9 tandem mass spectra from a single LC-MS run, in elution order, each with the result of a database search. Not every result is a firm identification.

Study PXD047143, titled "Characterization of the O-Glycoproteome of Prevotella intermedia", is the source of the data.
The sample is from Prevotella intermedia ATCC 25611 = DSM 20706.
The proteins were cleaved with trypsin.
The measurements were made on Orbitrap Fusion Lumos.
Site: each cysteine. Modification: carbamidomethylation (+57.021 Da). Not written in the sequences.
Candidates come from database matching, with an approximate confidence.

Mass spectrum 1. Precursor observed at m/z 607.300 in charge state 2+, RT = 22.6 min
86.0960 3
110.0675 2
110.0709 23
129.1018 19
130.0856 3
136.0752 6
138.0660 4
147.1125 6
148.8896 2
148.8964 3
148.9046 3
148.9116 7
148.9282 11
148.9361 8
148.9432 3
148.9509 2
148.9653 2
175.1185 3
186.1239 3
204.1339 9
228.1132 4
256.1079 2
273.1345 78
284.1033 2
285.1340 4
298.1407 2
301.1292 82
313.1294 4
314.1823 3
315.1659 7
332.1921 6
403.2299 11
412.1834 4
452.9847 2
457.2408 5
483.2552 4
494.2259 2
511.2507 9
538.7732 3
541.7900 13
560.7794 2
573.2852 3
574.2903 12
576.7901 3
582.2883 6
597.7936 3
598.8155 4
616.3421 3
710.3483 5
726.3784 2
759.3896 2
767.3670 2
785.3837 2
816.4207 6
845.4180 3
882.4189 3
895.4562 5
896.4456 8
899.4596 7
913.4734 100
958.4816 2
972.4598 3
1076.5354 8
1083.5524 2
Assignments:
imm(H): 110.0709
y1-H2O+: 129.1018
y1-NH3+: 130.0856
imm(Y): 136.0752
y1+: 147.1125
y2-H2O+: 186.1239
y2+: 204.1339
a2+: 273.1345
PGE[Methyl] internal: 298.1407
b2+: 301.1292
y3-H2O+: 314.1823
y3-NH3+: 315.1659
y3+: 332.1921
y4+: 403.2299
PGE[Methyl]N internal: 412.1834
y9++: 457.2408
PGE[Methyl]NV internal: 511.2507
y10++: 538.7732
PGE[Methyl]NVA internal: 582.2883
y6+: 616.3421
y8+: 816.4207
b8+: 882.4189
y9-H2O+: 895.4562
y9-NH3+: 896.4456
y9+: 913.4734
y10+: 1076.5354
Interpretation: HYPGE[Methyl]NVAQGK 90%

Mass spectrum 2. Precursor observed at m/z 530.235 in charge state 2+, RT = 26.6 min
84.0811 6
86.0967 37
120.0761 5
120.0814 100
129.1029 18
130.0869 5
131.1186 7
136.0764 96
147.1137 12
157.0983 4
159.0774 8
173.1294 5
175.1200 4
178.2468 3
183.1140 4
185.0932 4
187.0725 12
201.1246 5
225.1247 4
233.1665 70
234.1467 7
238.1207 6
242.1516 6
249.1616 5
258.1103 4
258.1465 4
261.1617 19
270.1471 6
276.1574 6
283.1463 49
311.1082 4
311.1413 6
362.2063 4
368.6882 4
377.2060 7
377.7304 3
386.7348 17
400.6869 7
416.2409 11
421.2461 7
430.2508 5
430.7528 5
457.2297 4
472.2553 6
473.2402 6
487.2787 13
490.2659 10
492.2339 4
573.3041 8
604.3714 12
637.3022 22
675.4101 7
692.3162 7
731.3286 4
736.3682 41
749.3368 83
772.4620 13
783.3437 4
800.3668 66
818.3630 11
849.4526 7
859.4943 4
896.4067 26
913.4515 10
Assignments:
imm(K-NH3): 84.0811
imm(F): 120.0814
y1-H2O+: 129.1029
y1-NH3+: 130.0869
imm(Y): 136.0764
y1+: 147.1137
GGE[Methyl] internal: 258.1103
y2-H2O+: 258.1465
y2+: 276.1574
a2+: 283.1463
b2+: 311.1413
y3+: 377.2060
y4+: 492.2339
y6+: 692.3162
y7-H2O+: 731.3286
y7+: 749.3368
y8+: 896.4067
Interpretation: YFGGE[Methyl]DTEK 85%

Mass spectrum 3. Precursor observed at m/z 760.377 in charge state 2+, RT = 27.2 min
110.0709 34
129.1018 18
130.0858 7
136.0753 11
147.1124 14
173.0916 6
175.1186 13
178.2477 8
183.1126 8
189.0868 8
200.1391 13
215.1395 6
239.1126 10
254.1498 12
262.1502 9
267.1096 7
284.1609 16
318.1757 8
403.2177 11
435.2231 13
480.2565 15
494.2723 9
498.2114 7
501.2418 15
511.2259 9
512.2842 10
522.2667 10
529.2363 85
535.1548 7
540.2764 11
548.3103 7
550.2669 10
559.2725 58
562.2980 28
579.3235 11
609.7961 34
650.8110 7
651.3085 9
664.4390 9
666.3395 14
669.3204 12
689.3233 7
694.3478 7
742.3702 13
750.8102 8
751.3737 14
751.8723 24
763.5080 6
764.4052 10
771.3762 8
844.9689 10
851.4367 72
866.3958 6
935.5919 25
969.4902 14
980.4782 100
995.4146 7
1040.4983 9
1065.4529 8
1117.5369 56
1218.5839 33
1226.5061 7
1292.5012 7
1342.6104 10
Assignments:
imm(H): 110.0709
y1+: 175.1186
b2+: 189.0868
TL internal: 215.1395
TH internal: 239.1126
HE internal: 267.1096
b3-H2O+: 284.1609
b4+: 403.2177
y4+: 480.2565
a5+: 512.2842
b5-H2O+: 522.2667
b5+: 540.2764
y10-H2O++: 550.2669
y10++: 559.2725
y5-NH3+: 562.2980
y5+: 579.3235
y11++: 609.7961
b6-H2O+: 651.3085
y12++: 666.3395
b6+: 669.3204
precursor-H2O++: 751.3737
precursor-H2O++ isotope: 751.8723
y7+: 764.4052
y8+: 851.4367
y9+: 980.4782
b10+: 1040.4983
y10+: 1117.5369
y11+: 1218.5839
Interpretation: STLTHESNAVTFGR 99%

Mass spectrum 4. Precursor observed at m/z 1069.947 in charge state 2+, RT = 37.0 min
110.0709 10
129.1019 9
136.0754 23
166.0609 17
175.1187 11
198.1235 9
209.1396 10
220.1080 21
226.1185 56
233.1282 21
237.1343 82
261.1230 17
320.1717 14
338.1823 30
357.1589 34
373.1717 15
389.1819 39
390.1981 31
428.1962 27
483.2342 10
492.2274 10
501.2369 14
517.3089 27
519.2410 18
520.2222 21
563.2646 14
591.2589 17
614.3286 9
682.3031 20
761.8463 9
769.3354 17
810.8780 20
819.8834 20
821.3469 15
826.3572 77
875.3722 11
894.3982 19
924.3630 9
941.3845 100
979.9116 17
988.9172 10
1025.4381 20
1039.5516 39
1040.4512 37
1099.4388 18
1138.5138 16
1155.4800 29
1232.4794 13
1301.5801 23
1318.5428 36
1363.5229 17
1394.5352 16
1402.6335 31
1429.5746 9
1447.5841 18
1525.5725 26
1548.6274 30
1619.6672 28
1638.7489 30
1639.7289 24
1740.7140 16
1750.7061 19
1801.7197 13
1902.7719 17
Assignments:
y1-H2O+: 129.1019
imm(Y): 136.0754
PQ-CO internal: 198.1235
PQ internal: 226.1185
a2+: 233.1282
b2+: 261.1230
PQM internal: 357.1589
y3-NH3+: 373.1717
b3+: 389.1819
y3+: 390.1981
PQMA internal: 428.1962
a4+: 492.2274
y4+: 519.2410
b4+: 520.2222
a5+: 563.2646
b5+: 591.2589
y5+: 682.3031
y6+: 769.3354
b7+: 821.3469
y7+: 826.3572
y8-NH3+: 924.3630
y8+: 941.3845
y9+: 1040.4512
b9+: 1099.4388
y10+: 1155.4800
y11+: 1318.5428
y12-H2O+: 1429.5746
y12+: 1447.5841
y13+: 1548.6274
y14+: 1619.6672
y15+: 1750.7061
Interpretation: YPQMATEYDVN[Deamidated]GSYENEK 99%

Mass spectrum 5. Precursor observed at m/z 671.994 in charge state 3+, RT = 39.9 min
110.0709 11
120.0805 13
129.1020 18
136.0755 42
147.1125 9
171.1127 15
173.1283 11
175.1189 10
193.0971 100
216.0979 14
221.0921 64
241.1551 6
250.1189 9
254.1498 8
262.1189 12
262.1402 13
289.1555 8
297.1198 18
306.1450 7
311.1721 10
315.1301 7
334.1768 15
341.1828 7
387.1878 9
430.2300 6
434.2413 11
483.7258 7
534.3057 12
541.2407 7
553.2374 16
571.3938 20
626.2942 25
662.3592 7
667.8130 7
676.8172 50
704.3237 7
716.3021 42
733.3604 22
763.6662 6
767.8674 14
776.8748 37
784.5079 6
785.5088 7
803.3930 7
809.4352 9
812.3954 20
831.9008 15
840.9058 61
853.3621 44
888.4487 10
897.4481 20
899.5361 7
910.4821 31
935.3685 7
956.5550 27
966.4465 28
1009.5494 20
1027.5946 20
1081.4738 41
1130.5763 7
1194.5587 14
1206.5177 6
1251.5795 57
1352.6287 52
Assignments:
imm(H): 110.0709
y1-H2O+: 129.1020
imm(Y): 136.0755
y1+: 147.1125
LG internal: 171.1127
a2+: 193.0971
GAS internal: 216.0979
b2+: 221.0921
y2+: 262.1402
b3+: 334.1768
TGLD internal: 387.1878
y8++: 483.7258
y9++: 541.2407
y5+: 553.2374
y11++: 626.2942
b7+: 662.3592
y12-H2O++: 667.8130
y12++: 676.8172
y6+: 716.3021
y13++: 733.3604
y14-H2O++: 767.8674
y14++: 776.8748
y15-H2O++: 803.3930
y15++: 812.3954
y16-H2O++: 831.9008
y16++: 840.9058
y7+: 853.3621
y17-H2O++: 888.4487
y17++: 897.4481
y8+: 966.4465
y9+: 1081.4738
y10+: 1194.5587
y11+: 1251.5795
y12+: 1352.6287
Interpretation: GYLGASLTGLDLHYN[Ammonia-loss]GHDK 70%

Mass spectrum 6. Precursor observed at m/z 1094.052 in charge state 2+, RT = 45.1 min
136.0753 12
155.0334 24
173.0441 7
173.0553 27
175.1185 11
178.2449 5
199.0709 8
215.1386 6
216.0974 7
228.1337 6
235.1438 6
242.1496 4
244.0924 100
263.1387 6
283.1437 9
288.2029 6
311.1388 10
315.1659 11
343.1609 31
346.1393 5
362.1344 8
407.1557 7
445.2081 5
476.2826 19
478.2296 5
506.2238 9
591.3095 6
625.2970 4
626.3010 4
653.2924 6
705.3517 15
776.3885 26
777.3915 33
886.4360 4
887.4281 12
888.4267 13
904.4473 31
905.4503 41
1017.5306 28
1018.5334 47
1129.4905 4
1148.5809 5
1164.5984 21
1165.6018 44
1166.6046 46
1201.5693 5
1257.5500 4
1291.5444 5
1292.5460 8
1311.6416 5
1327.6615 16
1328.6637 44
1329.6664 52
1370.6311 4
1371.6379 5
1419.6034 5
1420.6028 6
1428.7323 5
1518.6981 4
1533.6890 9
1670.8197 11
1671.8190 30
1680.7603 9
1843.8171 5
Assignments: nothing assigned
Interpretation: unknown

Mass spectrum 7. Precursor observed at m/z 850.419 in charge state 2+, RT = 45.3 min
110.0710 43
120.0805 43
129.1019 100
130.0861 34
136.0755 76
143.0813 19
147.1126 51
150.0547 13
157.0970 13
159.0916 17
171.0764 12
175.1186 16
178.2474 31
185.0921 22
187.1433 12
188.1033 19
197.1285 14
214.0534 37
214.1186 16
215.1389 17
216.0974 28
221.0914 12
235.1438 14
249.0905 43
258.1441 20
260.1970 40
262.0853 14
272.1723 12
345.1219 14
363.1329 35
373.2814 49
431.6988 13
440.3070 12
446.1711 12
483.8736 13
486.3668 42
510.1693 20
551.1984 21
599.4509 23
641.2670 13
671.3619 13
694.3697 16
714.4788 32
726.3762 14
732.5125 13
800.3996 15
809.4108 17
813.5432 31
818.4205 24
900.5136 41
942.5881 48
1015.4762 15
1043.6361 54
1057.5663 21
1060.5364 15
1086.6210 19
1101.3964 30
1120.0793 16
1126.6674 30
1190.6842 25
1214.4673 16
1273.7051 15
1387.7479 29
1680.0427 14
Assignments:
y1-H2O+: 129.1019
y1-NH3+: 130.0861
y1+: 147.1126
y2+: 260.1970
y3+: 373.2814
y4+: 486.3668
b4+: 510.1693
y5+: 599.4509
y6+: 714.4788
y7+: 813.5432
precursor-CH4SO++: 818.4205
y8+: 942.5881
y9+: 1043.6361
b9+: 1101.3964
y10-CH4SO+: 1126.6674
y10+: 1190.6842
b10+: 1214.4673
Interpretation: TMNM[Dioxidation]M[Oxidation]TEVDILLIK 85%

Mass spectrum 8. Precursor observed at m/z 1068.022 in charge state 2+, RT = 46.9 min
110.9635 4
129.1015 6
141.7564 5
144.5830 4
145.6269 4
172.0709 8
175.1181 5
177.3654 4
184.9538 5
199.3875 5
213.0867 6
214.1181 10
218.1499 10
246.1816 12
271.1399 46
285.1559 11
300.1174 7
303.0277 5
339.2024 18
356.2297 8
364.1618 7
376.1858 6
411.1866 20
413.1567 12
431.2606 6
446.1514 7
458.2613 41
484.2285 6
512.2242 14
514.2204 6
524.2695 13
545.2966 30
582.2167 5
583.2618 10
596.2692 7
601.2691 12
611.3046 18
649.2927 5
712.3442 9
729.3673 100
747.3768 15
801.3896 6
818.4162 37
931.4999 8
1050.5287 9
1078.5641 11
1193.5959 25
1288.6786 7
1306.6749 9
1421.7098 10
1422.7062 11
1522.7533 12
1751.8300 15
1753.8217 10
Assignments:
y1-H2O+: 129.1015
b2+: 214.1181
y2+: 218.1499
b3+: 271.1399
NGL internal: 285.1559
IDF internal: 376.1858
y4+: 431.2606
NDTD internal: 446.1514
b6-NH3+: 596.2692
y6+: 747.3768
y7-NH3+: 801.3896
y7+: 818.4162
y8+: 931.4999
y9+: 1078.5641
y10+: 1193.5959
y11-H2O+: 1288.6786
y11+: 1306.6749
y12+: 1421.7098
y12+ isotope: 1422.7062
y13+: 1522.7533
y15+: 1751.8300
Interpretation: VNGLNDTDIDFIAW[Oxidation]NNVAK 75%

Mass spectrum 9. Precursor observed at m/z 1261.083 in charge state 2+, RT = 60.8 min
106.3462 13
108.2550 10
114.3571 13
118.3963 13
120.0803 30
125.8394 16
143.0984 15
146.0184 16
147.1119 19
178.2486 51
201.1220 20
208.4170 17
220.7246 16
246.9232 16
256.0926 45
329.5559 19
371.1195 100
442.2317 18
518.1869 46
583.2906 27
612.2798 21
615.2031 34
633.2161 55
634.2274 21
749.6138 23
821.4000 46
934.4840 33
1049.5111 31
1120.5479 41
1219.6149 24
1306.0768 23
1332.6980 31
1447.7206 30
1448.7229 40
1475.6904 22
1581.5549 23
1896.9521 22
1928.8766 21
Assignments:
imm(F): 120.0803
y1+: 147.1119
b3+: 256.0926
b4+: 371.1195
IDNV internal: 442.2317
b5+: 518.1869
y4+: 583.2906
b6-H2O+: 615.2031
b6+: 633.2161
y6+: 821.4000
y7+: 934.4840
y8+: 1049.5111
y9+: 1120.5479
y10+: 1219.6149
y11+: 1332.6980
y12+: 1447.7206
y12+ isotope: 1448.7229
Interpretation: TD[Dehydrated]GDFDIDNVDLVADITHYCIK 45%; else T[Dehydrated]DGDFDIDNVDLVADITHYCIK 25%; else TDGD[Dehydrated]FDIDNVDLVADITHYCIK 15%
These differ only in where the modification sits.